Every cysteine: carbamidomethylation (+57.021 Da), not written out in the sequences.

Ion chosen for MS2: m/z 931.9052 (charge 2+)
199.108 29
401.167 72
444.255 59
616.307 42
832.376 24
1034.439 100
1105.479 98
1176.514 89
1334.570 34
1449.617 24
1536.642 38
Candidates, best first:
#1 GAPTSDGTAASDTDGDTPAR | 90%
Formula: C72H115N23O35; Calculated mass: 1861.7926 Da; Error: +1.7 ppm; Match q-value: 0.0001; Protein: Uncharacterized protein (F6W70_05170, A0A4Y4B831); Neutral mass: 1861.796 Da
Identified fragments: {"444.255": "y4", "616.307": "y6", "832.376": "y8", "1034.439": "y10", "1105.479": "y11", "1176.514": "y12", "1334.570": "y14", "1449.617": "y15", "1536.642": "y16", "199.108": "int. PT", "401.167": "int. PTSD"}

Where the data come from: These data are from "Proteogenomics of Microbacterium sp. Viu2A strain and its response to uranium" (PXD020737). Organism(s): Microbacterium sp. Experimental condition: strain: Viu2A. Cleavage enzyme: trypsin. Run on Q Exactive HF.